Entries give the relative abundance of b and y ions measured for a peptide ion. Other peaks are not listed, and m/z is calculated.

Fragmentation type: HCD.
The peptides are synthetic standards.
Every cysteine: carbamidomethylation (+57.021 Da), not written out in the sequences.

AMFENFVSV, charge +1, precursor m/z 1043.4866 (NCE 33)
203.085 747 b2
205.118 170 y2
304.187 57 y3
350.153 707 b3
479.196 343 b4
565.298 138 y5
593.239 473 b5
740.307 999 b6
839.376 93 b7

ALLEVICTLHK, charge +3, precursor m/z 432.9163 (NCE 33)
147.113 345 y1
185.128 694 b2
284.172 834 y2
298.213 58 b3
329.671 132 y5++
386.213 231 y6++
397.256 195 y3
435.747 180 y7++
498.303 345 y4
500.268 78 y8++
526.324 25 b5
556.810 64 y9++
658.334 999 y5
771.418 745 y6
870.487 566 y7
999.529 202 y8
1112.613 10 y9

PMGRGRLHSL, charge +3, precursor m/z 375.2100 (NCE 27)
110.071 38 Imm-H
132.102 78 y1
219.134 91 y2
229.101 15 b2
328.176 67 b6++
448.265 198 y8++
453.248 268 b8++
496.764 139 b9++
513.785 999 y9++

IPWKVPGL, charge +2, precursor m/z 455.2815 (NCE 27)
132.102 6 y1
189.123 3 y2
211.144 44 b2
286.176 48 y3
350.213 9 y6++
361.223 5 b6++
385.245 12 y4
389.734 11 b7++
397.223 5 b3
398.739 999 y7++
513.340 25 y5
525.318 4 b4
624.387 17 b5
699.419 81 y6
721.440 1 b6
778.461 7 b7
796.472 69 y7

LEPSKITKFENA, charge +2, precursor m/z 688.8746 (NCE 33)
204.098 101 y2
243.134 242 b2
333.140 23 y3
340.187 4 b3
475.769 79 y8++
480.209 31 y4
519.285 86 y9++
555.314 9 b5
567.811 999 y10++
587.329 9 b10++
608.304 75 y5
632.333 29 y11++
644.351 14 b11++
668.398 27 b6
709.352 166 y6
769.445 11 b7
822.436 143 y7
950.531 70 y8
1037.563 81 y9
1044.609 12 b9
1134.615 199 y10
1173.651 13 b10

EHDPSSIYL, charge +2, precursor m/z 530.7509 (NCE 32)
132.102 559 y1
267.109 261 b2
295.165 951 y2
382.136 701 b3
479.188 30 b4
566.221 89 b5
653.253 468 b6
766.337 999 b7
929.400 164 b8

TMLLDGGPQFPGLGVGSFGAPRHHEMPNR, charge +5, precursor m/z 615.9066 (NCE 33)
175.119 267 y1
233.095 382 b2
289.162 32 y2
346.180 226 b3
386.215 98 y3
392.182 66 y6++
459.264 54 b4
483.570 62 y12+++
512.581 42 y13+++
517.255 187 y4
531.588 93 y14+++
538.762 34 y8++
564.611 43 y15+++
574.291 69 b5
583.618 145 y16+++
587.288 269 y9++
621.313 106 y17+++
622.807 69 y10++
631.312 227 b6
640.320 125 y18+++
646.298 53 y5
651.318 498 y11++
672.671 999 y19+++
688.333 167 b7
721.694 55 y20+++
724.852 181 y12++
768.368 202 y13++
796.879 900 y14++
846.413 155 y15++
874.924 512 y16++
913.445 128 b9
931.466 154 y17++
959.976 202 y18++
1008.503 69 y19++

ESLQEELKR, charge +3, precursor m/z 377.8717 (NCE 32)
175.119 999 y1
208.653 228 y3++
273.174 85 y4++
303.214 647 y2
337.695 84 y5++
401.725 132 y6++
416.298 557 y3
458.267 145 y7++
545.341 432 y4
674.383 541 y5
802.442 220 y6

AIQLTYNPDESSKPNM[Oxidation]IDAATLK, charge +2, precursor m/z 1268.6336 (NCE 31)
147.113 70 y1
185.128 125 b2
260.197 108 y2
313.187 999 b3
361.245 211 y3
426.271 246 b4
432.282 133 y4
503.319 372 y5
527.319 246 b5
618.346 166 y6
690.382 89 b6
731.430 50 y7
804.425 166 b7
866.925 131 y16++
878.465 25 y8
923.946 106 y17++
992.508 32 y9
1005.478 95 y18++
1056.002 105 y19++
1089.561 571 y10
1112.544 99 y20++
1145.547 33 b10
1176.573 51 y21++
1217.656 53 y11
1304.688 74 y12
1391.720 106 y13
1447.706 30 b13
1520.762 79 y14
1635.789 28 y15
1732.842 378 y16
1846.885 118 y17

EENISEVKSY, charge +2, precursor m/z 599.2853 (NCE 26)
182.081 90 y1
259.092 147 b2
269.113 154 y2
373.135 240 b3
397.208 288 y3
413.221 11 y7++
470.243 18 y8++
486.219 67 b4
496.277 186 y4
508.748 4 b9++
534.764 8 y9++
573.251 20 b5
625.319 148 y5
702.294 18 b6
712.351 999 y6
801.362 37 b7
825.435 115 y7
929.457 10 b8
939.478 209 y8
1016.490 29 b9
1068.521 11 y9

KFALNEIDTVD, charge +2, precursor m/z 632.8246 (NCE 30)
134.045 163 y1
233.113 474 y2
276.171 54 b2
334.161 45 y3
347.208 84 b3
352.192 80 b6++
408.734 32 b7++
449.188 25 y4
460.292 173 b4
466.248 92 b8++
516.772 326 b9++
574.335 69 b5
703.377 493 b6
816.461 373 b7
931.488 531 b8
1032.536 999 b9
1131.604 46 b10

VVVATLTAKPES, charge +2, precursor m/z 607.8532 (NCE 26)
106.050 38 y1
199.144 999 b2
235.092 7 y2
298.213 445 b3
332.145 491 y3
369.250 198 b4
423.732 44 y8++
459.251 12 y9++
460.240 223 y4
470.297 118 b5
508.785 84 y10++
531.277 257 y5
558.319 14 y11++
583.381 90 b6
632.325 633 y6
684.429 56 b7
745.409 321 y7
755.466 43 b8
846.457 506 y8
883.561 22 b9
917.494 562 y9
1016.562 599 y10
1109.656 22 b11
1115.631 26 y11

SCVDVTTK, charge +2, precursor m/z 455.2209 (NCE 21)
147.113 35 y1
248.070 578 b2
248.160 37 y2
347.138 66 b3
349.208 60 y3
411.705 195 y7++
448.277 61 y4
462.165 29 b4
561.234 14 b5
563.304 365 y5
662.372 999 y6
763.329 5 b7
822.403 32 y7

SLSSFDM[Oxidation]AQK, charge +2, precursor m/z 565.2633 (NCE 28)
147.113 73 y1
201.123 395 b2
275.171 31 y2
288.155 79 b3
304.639 3 y5++
346.208 39 y3
375.187 6 b4
378.173 42 y6++
421.689 15 y7++
465.205 42 y8++
493.244 68 y4
521.747 10 y9++
522.256 5 b5
608.271 157 y5
755.339 208 y6
842.371 257 y7
929.403 999 y8